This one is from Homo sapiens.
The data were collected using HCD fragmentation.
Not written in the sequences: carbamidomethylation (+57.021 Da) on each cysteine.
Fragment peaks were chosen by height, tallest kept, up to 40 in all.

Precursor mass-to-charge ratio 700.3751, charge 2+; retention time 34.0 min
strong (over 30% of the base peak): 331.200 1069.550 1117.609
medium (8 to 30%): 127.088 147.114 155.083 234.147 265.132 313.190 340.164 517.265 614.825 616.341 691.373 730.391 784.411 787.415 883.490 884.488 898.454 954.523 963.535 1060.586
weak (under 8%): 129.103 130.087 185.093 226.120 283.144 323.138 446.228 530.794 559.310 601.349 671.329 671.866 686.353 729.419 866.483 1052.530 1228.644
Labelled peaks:
y(1)	147.114
y(2)	234.147
y(3)	331.200
y(4)	446.228
y(5)	517.265
y(6)	616.341
y(7)	729.419
y(8)	866.483
y(9)	963.535
y(10)	1060.586
y(10)^2	530.794
y(11)	1117.609
y(11)^2	559.310
y(13)^2	671.866
b(2)	155.083
b(3)	283.144
b(4)	340.164
b(7)	671.329
b(8)	784.411
b(9)	883.490
b(10)	954.523
b(11)	1069.550
y(1)-18	129.103
y(1)-17	130.087
y(3)-18	313.190
y(12)-17	1228.644
y(12)-17^2	614.825
b(3)-18	265.132
b(4)-17	323.138
b(11)-17	1052.530
a(2)	127.088
prec-18^2	691.373
int. PS	185.093
int. PQ	226.120
Interpretation: GPQGPPHLVADPSK
Chance of being right: 99%
Formula: C62H98N18O19
Theoretical neutral mass: 1398.7256 Da
Mass error: +7.2 ppm
Share of listed intensity explained: 87%
Source protein: Gastrin (GAST, P01350)
Residues: 61-74
Precursor neutral mass: 1398.736 Da